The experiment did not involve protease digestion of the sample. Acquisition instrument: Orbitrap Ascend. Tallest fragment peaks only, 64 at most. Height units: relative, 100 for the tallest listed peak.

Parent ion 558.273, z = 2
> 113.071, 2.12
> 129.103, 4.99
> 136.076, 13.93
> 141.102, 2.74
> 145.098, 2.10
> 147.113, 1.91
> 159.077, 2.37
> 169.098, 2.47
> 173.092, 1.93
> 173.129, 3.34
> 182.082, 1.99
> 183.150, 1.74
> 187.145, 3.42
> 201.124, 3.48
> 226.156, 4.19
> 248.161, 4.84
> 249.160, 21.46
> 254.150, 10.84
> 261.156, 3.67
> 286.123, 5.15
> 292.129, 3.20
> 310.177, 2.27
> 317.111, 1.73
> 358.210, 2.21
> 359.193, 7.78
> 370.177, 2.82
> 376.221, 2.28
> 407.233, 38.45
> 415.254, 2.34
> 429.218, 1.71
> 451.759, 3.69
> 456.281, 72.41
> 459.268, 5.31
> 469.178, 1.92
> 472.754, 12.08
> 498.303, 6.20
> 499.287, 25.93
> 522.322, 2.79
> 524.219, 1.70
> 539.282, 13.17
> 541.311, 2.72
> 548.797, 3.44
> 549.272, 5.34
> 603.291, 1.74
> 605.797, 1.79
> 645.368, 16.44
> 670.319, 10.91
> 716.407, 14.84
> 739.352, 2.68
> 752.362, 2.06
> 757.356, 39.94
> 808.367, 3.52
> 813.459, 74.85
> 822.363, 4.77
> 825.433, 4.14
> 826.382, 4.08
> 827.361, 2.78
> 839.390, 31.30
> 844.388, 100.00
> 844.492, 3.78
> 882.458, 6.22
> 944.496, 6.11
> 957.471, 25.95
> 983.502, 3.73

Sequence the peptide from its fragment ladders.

Neutral precursor mass: 1114.531 Da, from m/z 558.273 at charge 2+.

The y series goes from the C-terminus, and its starting value is water plus a proton (19.018):
y1 147.113: +128.095 = K
y2 248.161: +101.048 = T
y3 376.221: +128.060 = Q
y4 539.282: +163.061 = Y
y5 670.319: +131.037 = M
y6 757.356: +87.037 = S
y7 844.388: +87.032 = S
y8 957.471: +113.083 = L/I
Delta (MH+ - last y): 158.07 = a gap, perhaps A + S, or G + T

b ladder (N-terminus first), start = proton (1.007):
b2 159.077: +158.070 = a gap, perhaps A + S, or G + T
b4 359.193: +200.116 = a gap, perhaps L/I + S, or T + V

The steps fix (158.070 Da)LSSMYQTK, where a mass stands for residues that they leave open. L is written for L/I.

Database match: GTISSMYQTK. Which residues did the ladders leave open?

158.070 = GT (calculated 158.069)
Total: 1114.533 Da calculated, 1114.531 Da from the precursor.

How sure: confident, 99%
Assignments: 844.39 (y(7)+); 757.36 (y(6)+); 957.47 (y(8)+); 136.08 (immonium Y); 539.28 (y(4)+); 670.32 (y(5)+); 254.15 (b(3)-H2O+); 359.19 (b(4)+); 549.27 (precursor-H2O++); 129.10 (y(1)-H2O+); 248.16 (y(2)+); 826.38 (y(7)-H2O+); 370.18 (y(6)-H2O++); 827.36 (y(7)-NH3+); 739.35 (y(6)-H2O+); 159.08 (b(2)+); 376.22 (y(3)+); 358.21 (y(3)-H2O+); 469.18 (internal-SSMY); 147.11 (y(1)+); 524.22 (internal-MYQT)